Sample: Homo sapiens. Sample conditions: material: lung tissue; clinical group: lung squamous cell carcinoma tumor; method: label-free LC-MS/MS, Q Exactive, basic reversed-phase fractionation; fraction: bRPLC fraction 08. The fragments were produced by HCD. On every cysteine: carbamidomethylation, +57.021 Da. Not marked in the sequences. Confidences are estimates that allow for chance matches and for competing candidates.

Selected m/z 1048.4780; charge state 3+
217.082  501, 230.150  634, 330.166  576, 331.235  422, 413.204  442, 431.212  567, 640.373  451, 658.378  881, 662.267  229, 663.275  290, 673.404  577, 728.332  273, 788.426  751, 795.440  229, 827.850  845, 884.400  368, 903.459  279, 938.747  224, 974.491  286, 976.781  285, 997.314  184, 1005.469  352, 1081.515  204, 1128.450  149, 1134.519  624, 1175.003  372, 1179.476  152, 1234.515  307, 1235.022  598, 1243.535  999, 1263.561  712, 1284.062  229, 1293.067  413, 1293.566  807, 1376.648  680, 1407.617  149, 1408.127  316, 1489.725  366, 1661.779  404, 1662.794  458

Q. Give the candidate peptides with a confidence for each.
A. TDLTKVHTECCHGDLLECADDRADLAK, 99%

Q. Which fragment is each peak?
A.
217.082 → b2
230.150 → int. TK
330.166 → b3
331.235 → y3
413.204 → b4-H2O
431.212 → b4
640.373 → b6-H2O
658.378 → b6
673.404 → y6
788.426 → y7
795.440 → b7
827.850 → b14²⁺
884.400 → b15²⁺
903.459 → y8
974.491 → y9
1005.469 → b17²⁺
1134.519 → y10
1175.003 → y20²⁺
1234.515 → y21-H2O²⁺
1235.022 → y21-NH3²⁺
1243.535 → y21²⁺
1263.561 → y11
1284.062 → y22-H2O²⁺
1293.067 → y22²⁺
1293.566 → y22²⁺ 13C
1376.648 → y12
1407.617 → y24²⁺
1408.127 → y24²⁺ 13C
1489.725 → y13
1661.779 → y15
1662.794 → y15 13C

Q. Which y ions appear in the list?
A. y3, y6, y7, y8, y9, y10, y11, y12, y13, y15, y20, y21, y22 and y24.

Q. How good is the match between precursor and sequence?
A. From the calculated m/z, 1048.4779, an error of +0.1 ppm follows.

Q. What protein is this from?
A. Albumin (ALB, P02768), residues 260 to 286.